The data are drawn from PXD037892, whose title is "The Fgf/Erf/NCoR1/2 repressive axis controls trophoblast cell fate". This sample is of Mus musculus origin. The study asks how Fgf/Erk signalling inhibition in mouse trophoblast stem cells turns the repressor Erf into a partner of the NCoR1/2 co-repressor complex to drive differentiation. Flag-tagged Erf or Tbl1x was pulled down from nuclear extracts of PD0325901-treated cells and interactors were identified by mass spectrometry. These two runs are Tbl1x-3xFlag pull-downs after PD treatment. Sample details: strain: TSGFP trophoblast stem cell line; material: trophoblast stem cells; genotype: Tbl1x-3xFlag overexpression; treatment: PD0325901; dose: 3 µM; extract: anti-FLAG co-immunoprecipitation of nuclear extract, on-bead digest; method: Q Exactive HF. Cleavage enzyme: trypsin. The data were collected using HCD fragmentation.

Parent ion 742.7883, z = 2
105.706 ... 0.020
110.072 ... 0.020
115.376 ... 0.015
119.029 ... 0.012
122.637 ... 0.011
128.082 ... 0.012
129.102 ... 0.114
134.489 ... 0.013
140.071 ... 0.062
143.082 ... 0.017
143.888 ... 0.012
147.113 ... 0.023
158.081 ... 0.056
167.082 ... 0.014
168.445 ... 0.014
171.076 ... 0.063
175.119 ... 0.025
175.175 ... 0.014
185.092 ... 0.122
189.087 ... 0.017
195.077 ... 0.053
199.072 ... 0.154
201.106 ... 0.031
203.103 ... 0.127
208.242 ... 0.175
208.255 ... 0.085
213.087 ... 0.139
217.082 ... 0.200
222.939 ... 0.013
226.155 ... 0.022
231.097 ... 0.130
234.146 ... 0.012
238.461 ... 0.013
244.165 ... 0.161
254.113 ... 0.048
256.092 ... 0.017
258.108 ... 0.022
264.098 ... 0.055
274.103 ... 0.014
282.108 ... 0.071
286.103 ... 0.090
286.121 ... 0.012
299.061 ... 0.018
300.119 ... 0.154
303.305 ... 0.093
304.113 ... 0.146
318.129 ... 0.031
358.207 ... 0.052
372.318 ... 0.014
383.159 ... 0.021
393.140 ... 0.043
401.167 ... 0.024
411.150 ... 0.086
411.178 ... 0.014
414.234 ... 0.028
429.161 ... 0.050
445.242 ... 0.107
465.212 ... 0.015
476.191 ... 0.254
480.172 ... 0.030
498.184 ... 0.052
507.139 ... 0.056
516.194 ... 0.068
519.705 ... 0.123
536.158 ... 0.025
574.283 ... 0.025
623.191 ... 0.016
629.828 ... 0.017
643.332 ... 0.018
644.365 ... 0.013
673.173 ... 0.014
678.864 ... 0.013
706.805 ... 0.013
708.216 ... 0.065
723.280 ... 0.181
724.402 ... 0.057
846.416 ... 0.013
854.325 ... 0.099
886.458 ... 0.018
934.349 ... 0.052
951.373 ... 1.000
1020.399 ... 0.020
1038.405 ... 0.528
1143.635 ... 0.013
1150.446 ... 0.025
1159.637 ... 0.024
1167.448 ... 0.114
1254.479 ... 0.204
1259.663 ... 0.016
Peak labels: 129.102 y1-H2O; 147.113 y1; 167.082 internal-SP-H2O; 171.076 internal-TS-H2O; 185.092 internal-SP; 189.087 internal-TS; 199.072 internal-SE-H2O; 203.103 a2; 213.087 b2-H2O; 217.082 internal-SE; 226.155 y2-H2O; 231.097 b2; 244.165 y2; 286.103 internal-SES-H2O; 300.119 b3-H2O; 304.113 internal-SES; 318.129 b3; 358.207 y3; 401.167 internal-SESP; 429.161 b4-H2O; 445.242 y4; 476.191 y8++; 507.139 internal-PMC(mmts)E; 516.194 b5-H2O; 519.705 y9++; 574.283 y5; 708.216 internal-PMC(mmts)ESN; 723.280 y6; 854.325 y7; 934.349 y8-NH3; 951.373 y8; 1020.399 y9-H2O; 1038.405 y9; 1167.448 y10; 1254.479 y11
Peptide matches:
- ETSESPMC(mmts)ESNPK - 99%
Modified residues: methylthio (MMTS) blocking on C8; Formula: C57H93N15O25S3; Mass error: -0.6 ppm; Backbone bonds with an ion: 11 of 12; Protein: G patch domain-containing protein 8 (Gpatch8, A2A6A1); Location: 499-511; Order not fixed by the main ion series: E1-T2